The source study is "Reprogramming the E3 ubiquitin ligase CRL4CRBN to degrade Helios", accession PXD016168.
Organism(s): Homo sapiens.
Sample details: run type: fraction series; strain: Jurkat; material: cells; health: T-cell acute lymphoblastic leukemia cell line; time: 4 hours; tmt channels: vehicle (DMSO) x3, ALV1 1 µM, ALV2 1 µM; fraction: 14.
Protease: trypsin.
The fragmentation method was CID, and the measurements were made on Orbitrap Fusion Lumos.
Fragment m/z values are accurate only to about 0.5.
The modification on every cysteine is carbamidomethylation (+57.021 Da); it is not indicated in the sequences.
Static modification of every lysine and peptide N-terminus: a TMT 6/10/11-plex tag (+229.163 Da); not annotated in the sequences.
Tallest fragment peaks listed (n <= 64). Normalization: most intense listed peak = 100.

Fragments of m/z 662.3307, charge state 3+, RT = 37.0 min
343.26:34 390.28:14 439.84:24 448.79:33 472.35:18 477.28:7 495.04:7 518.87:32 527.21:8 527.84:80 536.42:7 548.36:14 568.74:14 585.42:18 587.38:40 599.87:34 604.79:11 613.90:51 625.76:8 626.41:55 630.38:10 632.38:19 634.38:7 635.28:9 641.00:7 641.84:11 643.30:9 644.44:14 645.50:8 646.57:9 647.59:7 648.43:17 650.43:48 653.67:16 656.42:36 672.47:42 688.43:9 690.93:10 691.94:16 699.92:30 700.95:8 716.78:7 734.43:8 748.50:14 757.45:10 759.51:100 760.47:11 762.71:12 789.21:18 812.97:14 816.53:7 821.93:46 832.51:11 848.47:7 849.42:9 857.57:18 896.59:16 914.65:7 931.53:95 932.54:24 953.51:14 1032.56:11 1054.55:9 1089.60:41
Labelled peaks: 343.26 y3+ +APR; 585.42 y5+ +LE; 672.47 y6+ +S; 896.59 y8+ +HS; 448.79 y8++; 953.51 y9+ +G; 477.28 y9++; 1054.55 y10+ +T; 527.84 y10++; 699.92 y14++; 587.38 b3+ +LED; 688.43 b4+ +T; 816.53 b6+ +AG; 931.53 b7+ +D; 1032.56 b8+ +T; 1089.60 b9+ +G; 857.57 b15++; 439.84 y8-H2O++; 536.42 b9-H2O++; 648.43 b11-H2O++; 848.47 b15-H2O++; 472.35 y4+ or b2+; 613.90 y12++ or b10++; 748.50 b13-H2O++ or y15-H2O++; 757.45 y15++ or b13++; 759.51 y7+ or b5+; 812.97 b14-H2O++ or y16-H2O++; 821.93 y16++ or b14++; 656.42 precursor-H2O+++; 932.54 b7+ isotope
Candidate: LEDTAGDTGHSSLEAPR, 0.99
Mods: only the fixed ones
Elemental formula: C79[13C]4H134N23[15N]O32
Precursor mass error: +0.1 ppm
Matched intensity: 64%
Bond coverage: 10 of 16
Order taken from the database: L1-D3, A5-G6, H10-S11, L13-E14, P16-R17